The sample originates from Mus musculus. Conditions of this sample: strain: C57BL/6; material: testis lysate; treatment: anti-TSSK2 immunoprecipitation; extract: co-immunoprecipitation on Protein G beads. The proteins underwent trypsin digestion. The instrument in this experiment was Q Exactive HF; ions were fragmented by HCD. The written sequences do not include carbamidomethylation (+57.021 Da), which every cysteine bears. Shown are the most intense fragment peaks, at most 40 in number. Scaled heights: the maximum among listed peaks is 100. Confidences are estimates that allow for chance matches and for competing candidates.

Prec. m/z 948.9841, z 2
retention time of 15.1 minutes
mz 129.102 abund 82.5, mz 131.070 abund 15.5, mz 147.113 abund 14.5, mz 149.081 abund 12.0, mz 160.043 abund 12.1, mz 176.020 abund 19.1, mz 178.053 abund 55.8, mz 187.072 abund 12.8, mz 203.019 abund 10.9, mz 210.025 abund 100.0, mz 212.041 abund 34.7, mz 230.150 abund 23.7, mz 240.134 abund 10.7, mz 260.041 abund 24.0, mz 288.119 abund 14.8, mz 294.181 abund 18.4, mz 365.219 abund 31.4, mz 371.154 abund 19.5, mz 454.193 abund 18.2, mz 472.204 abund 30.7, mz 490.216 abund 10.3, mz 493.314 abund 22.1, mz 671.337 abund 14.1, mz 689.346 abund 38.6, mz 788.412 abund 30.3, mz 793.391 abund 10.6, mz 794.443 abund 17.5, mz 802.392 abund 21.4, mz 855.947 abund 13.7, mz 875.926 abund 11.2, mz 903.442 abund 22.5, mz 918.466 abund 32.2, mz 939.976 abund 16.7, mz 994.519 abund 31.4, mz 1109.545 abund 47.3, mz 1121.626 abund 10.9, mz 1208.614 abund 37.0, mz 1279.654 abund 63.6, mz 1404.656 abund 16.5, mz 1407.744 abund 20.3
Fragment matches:
y1-H2O	129.102
y12	1279.654
y10	1109.545
b7	689.346
y11	1208.614
y3	365.219
y9	994.519
b5-H2O	472.204
b8	788.412
internal TK	230.150
b9	903.442
y4	493.314
b16^2	802.392
y13	1407.744
b4-H2O	371.154
y2	294.181
y7	794.443
precursor-H2O^2	939.976
b14	1404.656
b3	288.119
y1	147.113
b7-H2O	671.337
y16^2	855.947
b2	187.072
b17^2	875.926
b16-H2O^2	793.391
b5	490.216
Call: GETTTKAVDAETAEKAFK - 0.99
Modifications: none
Molecular formula: C81H133N21O31
Precursor error: +3.2 ppm
Matched intensity: 66%
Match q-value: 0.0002
From protein: Immunoglobulin G-binding protein G (spg, P06654)
Species: Streptococcus sp.
Precursor neutral mass: 1895.954 Da